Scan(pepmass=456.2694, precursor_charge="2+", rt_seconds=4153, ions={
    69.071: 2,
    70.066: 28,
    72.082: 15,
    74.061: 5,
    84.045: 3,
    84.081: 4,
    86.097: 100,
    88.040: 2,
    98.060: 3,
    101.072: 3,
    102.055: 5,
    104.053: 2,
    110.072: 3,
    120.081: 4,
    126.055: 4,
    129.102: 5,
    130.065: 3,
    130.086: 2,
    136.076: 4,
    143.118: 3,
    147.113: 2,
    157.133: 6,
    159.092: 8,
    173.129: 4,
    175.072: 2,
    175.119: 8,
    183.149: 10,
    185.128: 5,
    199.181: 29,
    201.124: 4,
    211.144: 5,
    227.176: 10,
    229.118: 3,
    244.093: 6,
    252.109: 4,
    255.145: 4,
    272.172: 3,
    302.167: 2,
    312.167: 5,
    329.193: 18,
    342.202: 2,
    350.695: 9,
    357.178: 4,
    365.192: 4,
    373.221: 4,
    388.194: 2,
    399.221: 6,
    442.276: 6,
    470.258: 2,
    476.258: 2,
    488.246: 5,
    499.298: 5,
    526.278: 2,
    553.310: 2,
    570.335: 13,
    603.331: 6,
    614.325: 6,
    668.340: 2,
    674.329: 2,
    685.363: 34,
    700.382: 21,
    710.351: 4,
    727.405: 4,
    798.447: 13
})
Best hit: ILDQIPGR, probability 98%
Molecular formula: C40H70N12O12
Calculated mass: 910.5236 Da
Precursor error: +0.7 ppm
Cleavages seen: 6 of 7
Order not shown by the fragments: P6-G7
Interpreted peaks: 70.07 P immonium | 84.05 Q-NH3 immonium | 86.10 L/I immonium | 88.04 D immonium | 101.07 Q immonium | 175.12 y(1) | 183.15 int. IP-CO | 199.18 a(2) | 201.12 int. LD-CO | 211.14 int. IP | 227.18 b(2) | 229.12 int. LD | 244.09 int. DQ | 312.17 y(3)-NH3 | 329.19 y(3) | 342.20 b(3) | 357.18 int. LDQ | 442.28 y(4) | 470.26 b(4) | 553.31 y(5)-NH3 | 570.34 y(5) | 668.34 y(6)-NH3 | 685.36 y(6) | 798.45 y(7)

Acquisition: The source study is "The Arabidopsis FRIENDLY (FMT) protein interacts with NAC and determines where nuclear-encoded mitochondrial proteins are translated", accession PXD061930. The sample was taken from Arabidopsis thaliana. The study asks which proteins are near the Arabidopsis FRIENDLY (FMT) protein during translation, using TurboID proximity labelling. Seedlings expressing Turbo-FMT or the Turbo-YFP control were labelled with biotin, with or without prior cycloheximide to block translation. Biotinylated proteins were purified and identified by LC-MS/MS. Proteins were proteolysed with trypsin. The instrument used was Q Exactive Plus.